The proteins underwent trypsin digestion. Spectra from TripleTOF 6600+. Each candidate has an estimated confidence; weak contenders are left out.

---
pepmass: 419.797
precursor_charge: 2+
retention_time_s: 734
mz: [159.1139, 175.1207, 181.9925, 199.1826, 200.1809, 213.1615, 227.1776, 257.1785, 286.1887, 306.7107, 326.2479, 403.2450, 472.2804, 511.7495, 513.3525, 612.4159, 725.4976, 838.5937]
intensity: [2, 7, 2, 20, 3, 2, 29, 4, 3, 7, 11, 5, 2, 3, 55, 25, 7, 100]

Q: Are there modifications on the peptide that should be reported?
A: Nope.

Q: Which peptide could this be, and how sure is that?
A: ILVPIKR
Match confidence: 90%
Runners-up: none found

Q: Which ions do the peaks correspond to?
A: [(838.5937, "precursor"), (513.3525, "y4"), (227.1776, "b2"), (612.4159, "y5"), (199.1826, "a2"), (326.2479, "b3"), (175.1207, "y1"), (306.7107, "y5²⁺"), (725.4976, "y6"), (257.1785, "y4²⁺"), (286.1887, "y2-NH3"), (213.1615, "internal-LV")]